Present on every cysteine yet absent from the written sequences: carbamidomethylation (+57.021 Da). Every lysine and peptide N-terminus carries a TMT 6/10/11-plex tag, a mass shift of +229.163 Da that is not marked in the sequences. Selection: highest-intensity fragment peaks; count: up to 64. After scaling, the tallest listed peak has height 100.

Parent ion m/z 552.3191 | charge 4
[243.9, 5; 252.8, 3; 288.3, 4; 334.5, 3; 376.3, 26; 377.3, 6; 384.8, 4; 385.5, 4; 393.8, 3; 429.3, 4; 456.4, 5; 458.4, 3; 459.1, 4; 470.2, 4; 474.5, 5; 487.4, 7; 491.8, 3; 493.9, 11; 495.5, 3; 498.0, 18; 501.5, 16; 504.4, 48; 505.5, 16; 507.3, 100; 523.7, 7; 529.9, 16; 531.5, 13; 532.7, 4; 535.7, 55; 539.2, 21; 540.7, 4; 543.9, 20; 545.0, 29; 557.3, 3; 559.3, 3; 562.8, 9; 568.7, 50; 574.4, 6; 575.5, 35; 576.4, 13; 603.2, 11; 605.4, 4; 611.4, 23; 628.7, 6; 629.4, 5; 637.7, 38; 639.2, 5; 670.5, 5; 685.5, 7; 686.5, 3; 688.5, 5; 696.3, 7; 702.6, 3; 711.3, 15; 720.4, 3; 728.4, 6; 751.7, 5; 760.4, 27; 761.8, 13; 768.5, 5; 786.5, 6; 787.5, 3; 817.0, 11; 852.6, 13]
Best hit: LITQTFS[Dehydrated]HHNQLAQK
Est. probability: 0.45
Alternative assignments: LITQT[Dehydrated]FSHHNQLAQK (prob. 0.25); LIT[Dehydrated]QTFSHHNQLAQK (prob. 0.15)
The peaks do not settle the modification site.
Source protein: Nuclear migration protein nudC (NUDC, Q9Y266)
Species: Homo sapiens
Matched peaks for the first candidate:
[243.9, 5 (unknown); 252.8, 3 (unknown); 288.3, 4 (unknown); 334.5, 3 (unknown); 376.3, 26 (y1); 377.3, 6 (y1 iso1); 384.8, 4 (unknown); 385.5, 4 (unknown); 393.8, 3 (unknown); 429.3, 4 (unknown); 456.4, 5 (b2); 458.4, 3 (unknown); 459.1, 4 (unknown); 470.2, 4 (unknown); 474.5, 5 (unknown); 487.4, 7 (unknown); 491.8, 3 (unknown); 493.9, 11 (unknown); 495.5, 3 (unknown); 498.0, 18 (unknown); 501.5, 16 (unknown); 504.4, 48 (y2); 505.5, 16 (y2 iso1); 507.3, 100 (b11+++); 523.7, 7 (unknown); 529.9, 16 (unknown); 531.5, 13 (unknown); 532.7, 4 (unknown); 535.7, 55 (unknown); 539.2, 21 (unknown); 540.7, 4 (unknown); 543.9, 20 (unknown); 545.0, 29 (b12+++ or y12-H2O+++); 557.3, 3 (unknown); 559.3, 3 (unknown); 562.8, 9 (unknown); 568.7, 50 (b13+++); 574.4, 6 (unknown); 575.5, 35 (y3); 576.4, 13 (y3 iso1); 603.2, 11 (y8++); 605.4, 4 (unknown); 611.4, 23 (b14+++); 628.7, 6 (unknown); 629.4, 5 (unknown); 637.7, 38 (y9++); 639.2, 5 (unknown); 670.5, 5 (unknown); 685.5, 7 (b4); 686.5, 3 (b4 iso1); 688.5, 5 (y4); 696.3, 7 (unknown); 702.6, 3 (unknown); 711.3, 15 (y10++); 720.4, 3 (unknown); 728.4, 6 (unknown); 751.7, 5 (unknown); 760.4, 27 (b11++); 761.8, 13 (y11++); 768.5, 5 (b5-H2O); 786.5, 6 (b5); 787.5, 3 (b5 iso1); 817.0, 11 (unknown); 852.6, 13 (unknown)]

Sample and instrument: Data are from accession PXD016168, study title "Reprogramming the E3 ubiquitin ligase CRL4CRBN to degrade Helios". The sample comes from Homo sapiens. The sample: run type: fraction series; strain: Jurkat; material: cells; health: T-cell acute lymphoblastic leukemia cell line; time: 4 hours; tmt channels: vehicle (DMSO) x3, ALV1 1 µM, ALV2 1 µM; fraction: 8. Protein digestion was performed with trypsin. The peptide ions were fragmented by CID; the mass spectrometer was Orbitrap Fusion Lumos. The fragment scans are low resolution (about ±0.5 m/z).